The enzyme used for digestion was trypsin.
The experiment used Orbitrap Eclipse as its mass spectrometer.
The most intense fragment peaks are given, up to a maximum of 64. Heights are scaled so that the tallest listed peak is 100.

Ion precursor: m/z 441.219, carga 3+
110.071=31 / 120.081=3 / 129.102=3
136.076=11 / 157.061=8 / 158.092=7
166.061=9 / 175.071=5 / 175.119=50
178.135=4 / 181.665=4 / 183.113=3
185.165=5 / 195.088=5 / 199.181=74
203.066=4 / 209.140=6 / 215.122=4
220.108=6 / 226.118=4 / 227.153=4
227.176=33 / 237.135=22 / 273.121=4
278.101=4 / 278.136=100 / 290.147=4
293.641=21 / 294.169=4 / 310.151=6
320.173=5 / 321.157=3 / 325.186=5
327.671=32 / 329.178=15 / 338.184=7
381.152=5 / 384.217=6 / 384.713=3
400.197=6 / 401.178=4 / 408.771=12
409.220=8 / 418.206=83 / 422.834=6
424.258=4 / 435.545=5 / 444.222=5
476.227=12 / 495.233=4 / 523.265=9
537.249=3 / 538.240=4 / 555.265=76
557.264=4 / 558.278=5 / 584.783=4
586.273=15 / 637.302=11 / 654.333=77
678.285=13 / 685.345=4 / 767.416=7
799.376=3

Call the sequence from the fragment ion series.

Neutral mass 1320.635 Da (precursor m/z 441.219, 3+).

y ions read from the C-terminal end; the starting point is water plus a proton (19.018):
y1 175.119: +156.101 = R
y2 338.184: +163.065 = Y
y3 409.220: +71.036 = A
y4 523.265: +114.045 = N
y5 637.302: +114.037 = N
How far from the last y ion to MH+? 684.34 = a gap (residues unknown)

From a start of one proton (1.007), the b ions read from the N-terminal end:
b2 294.169: +293.162 = a gap, perhaps H + R
b4 586.273: +292.104 = a gap, perhaps E + Y
b5 685.345: +99.072 = V
b6 799.376: +114.031 = N

Result: (293.162 Da)(292.104 Da)VNNAYR, incomplete where a mass is shown.

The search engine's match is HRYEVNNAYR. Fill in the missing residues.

293.162: HR, 293.160 by calculation
292.104: YE, 292.106 by calculation
Its calculated mass is 1320.632 Da, and the precursor gives 1320.635.

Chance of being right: 99%
Fragment annotation: 110.071 -> imm. H, 136.076 -> imm. Y, 158.092 -> y1-NH3+, 175.119 -> y1+, 293.641 -> b4++, 294.169 -> b2+, 320.173 -> y2-H2O+, 321.157 -> y2-NH3+, 338.184 -> y2+, 400.197 -> b6++, 409.220 -> y3+, 435.545 -> prec-NH3+++, 523.265 -> y4+, 558.278 -> a4+, 586.273 -> b4+, 637.302 -> y5+, 685.345 -> b5+, 799.376 -> b6+
Another precursor seems to contribute: LIVHGADR, 2+, precursor 440.75. Ions: 227.176 -> b2+, 290.147 -> y2+, 418.206 -> y4+, 555.265 -> y5+, 654.333 -> y6+, 767.416 -> y7+